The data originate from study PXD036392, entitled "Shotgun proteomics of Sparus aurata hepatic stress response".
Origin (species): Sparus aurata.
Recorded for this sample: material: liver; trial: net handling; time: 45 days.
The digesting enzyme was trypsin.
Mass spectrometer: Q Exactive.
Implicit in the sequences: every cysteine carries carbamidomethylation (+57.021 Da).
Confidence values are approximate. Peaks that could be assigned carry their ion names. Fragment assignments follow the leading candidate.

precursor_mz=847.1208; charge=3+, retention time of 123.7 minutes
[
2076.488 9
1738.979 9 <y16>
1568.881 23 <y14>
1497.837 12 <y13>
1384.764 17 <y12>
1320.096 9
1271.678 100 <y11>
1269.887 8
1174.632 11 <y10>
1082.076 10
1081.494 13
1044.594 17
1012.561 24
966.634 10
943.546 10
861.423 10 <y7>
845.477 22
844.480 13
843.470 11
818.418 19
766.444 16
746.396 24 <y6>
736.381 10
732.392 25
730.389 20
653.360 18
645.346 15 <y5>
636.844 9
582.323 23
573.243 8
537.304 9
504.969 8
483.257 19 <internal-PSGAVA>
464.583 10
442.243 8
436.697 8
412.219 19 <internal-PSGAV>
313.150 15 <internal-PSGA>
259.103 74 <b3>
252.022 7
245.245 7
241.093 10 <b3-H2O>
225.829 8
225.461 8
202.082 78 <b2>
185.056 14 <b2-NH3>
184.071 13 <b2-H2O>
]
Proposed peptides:
* NSGMPSGAVAVAILPVTLDTPMNRK (0.90)
PTMs: none | Molecular formula: C109H187N31O34S2 | Share of listed intensity explained: 55% | Backbone bonds with an ion: 11 of 24